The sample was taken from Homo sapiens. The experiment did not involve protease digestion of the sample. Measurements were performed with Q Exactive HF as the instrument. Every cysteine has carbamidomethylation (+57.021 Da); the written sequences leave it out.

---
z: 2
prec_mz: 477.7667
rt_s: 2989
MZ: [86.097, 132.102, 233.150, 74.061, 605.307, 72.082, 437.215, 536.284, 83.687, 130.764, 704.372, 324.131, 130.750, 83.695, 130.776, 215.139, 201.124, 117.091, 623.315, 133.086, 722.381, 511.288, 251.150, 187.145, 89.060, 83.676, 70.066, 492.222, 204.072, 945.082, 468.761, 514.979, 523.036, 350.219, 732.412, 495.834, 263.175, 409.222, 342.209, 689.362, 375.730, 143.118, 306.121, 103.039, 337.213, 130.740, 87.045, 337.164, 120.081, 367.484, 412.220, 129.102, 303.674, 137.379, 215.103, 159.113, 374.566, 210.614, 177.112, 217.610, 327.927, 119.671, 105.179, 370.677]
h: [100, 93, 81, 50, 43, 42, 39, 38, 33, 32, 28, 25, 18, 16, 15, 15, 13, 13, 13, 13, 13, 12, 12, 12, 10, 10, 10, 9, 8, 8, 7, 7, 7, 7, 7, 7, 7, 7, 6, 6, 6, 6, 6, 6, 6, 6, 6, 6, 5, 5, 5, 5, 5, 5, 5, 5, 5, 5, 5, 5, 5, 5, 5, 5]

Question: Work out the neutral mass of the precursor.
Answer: 953.519 Da, obtained as 2 × (m/z − 1.00728).

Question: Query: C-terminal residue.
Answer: Leucine or isoleucine, written L/I.

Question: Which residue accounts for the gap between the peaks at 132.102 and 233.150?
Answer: With a residue mass of 101.048, threonine (T) matches the gap of 101.048.

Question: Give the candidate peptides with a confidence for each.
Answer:
1. GEHLVSVTL [secure, 99%]

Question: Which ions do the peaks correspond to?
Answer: 132.102 is y1 +L | 233.150 is y2 +T | 324.131 is b3 +GEH | 437.215 is b4 +L | 536.284 is b5 +V | 623.315 is b6 +S | 722.381 is b7 +V | 412.220 is b8^2 +T | 215.139 is y2-H2O | 375.730 is y7-H2O^2 | 306.121 is b3-H2O | 605.307 is b6-H2O | 704.372 is b7-H2O | 409.222 is a4 | 468.761 is prec-H2O^2 | 201.124 is int(VT) | 251.150 is int(HL) | 350.219 is int(HLV) | 72.082 is immonium V | 74.061 is immonium T | 86.097 is immonium L/I

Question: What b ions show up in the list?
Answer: b3, b4, b5, b6, b7 and b8.